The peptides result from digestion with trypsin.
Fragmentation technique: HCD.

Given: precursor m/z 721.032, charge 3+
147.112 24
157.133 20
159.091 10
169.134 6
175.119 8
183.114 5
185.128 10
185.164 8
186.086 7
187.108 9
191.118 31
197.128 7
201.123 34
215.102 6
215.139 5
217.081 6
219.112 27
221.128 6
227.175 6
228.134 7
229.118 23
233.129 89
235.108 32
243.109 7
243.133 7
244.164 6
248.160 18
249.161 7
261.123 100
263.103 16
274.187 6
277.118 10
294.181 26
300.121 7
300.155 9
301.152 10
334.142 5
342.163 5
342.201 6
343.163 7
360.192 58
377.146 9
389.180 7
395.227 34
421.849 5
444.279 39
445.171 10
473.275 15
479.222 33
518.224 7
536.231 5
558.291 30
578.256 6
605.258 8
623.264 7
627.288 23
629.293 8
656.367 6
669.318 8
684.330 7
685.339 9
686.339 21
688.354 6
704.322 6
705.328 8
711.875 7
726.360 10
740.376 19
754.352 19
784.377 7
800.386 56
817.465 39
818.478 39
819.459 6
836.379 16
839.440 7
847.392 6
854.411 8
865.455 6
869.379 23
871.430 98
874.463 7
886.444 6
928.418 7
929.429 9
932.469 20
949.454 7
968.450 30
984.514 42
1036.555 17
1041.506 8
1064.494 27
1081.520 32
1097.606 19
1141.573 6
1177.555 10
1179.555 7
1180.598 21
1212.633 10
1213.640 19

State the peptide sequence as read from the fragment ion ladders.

The precursor has m/z 721.032 and charge 3+, which gives a neutral mass of 2160.074 Da.

From a start of water plus a proton (19.018), the y ions read from the C-terminal end:
y1 147.112: +128.094 = K
y2 294.181: +147.069 = F
y3 395.227: +101.046 = T
y4 558.291: +163.064 = Y
y5 686.339: +128.048 = Q
y6 800.386: +114.047 = N
y7 871.430: +71.044 = A
y8 984.514: +113.084 = L/I
y9 1097.606: +113.092 = L/I
y10 1212.633: +115.027 = D
Remaining mass between the last y ion and MH+: 948.45 = a gap that this step does not resolve

b ions in order from the N-terminus, measured from a proton (1.007):
b2 219.112: +218.105 = maybe A + F; order not shown
b(n) 536.231: +317.119 = maybe M + W; order not shown
b(n) 623.264: +87.033 = S
b(n) 836.379: +213.115 = maybe G + R, or N + V; order not shown
b(n) 949.454: +113.075 = L/I
b(n) 1064.494: +115.040 = D

Combined: (218.105 Da)(317.119 Da)S(213.115 Da)LDLLANQYTFK. These steps give only the mass of each gap. Leu and Ile weigh the same, so both are written L.

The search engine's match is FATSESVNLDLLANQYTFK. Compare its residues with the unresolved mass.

FA weighs 218.106, for the gap of 218.105.
TSE weighs 317.122, for the gap of 317.119.
VN weighs 213.111, for the gap of 213.115.
Peptide mass: 2160.074 Da (calculated).

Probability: 99%
Annotation:
- 147.11: y1
- 191.12: a2
- 219.11: b2
- 294.18: y2
- 301.15: SVN internal
- 342.20: LDL internal
- 343.16: NLD internal
- 389.18: b4-18
- 395.23: y3
- 518.22: b5-18
- 536.23: b5
- 558.29: y4
- 605.26: b6-18
- 623.26: b6
- 669.32: y5-17
- 686.34: y5
- 704.32: b7-18
- 711.88: y12-17^2+
- 800.39: y6
- 836.38: b8
- 854.41: y7-17
- 871.43: y7
- 949.45: b9
- 984.51: y8
- 1064.49: b10
- 1097.61: y9
- 1177.56: b11
- 1212.63: y10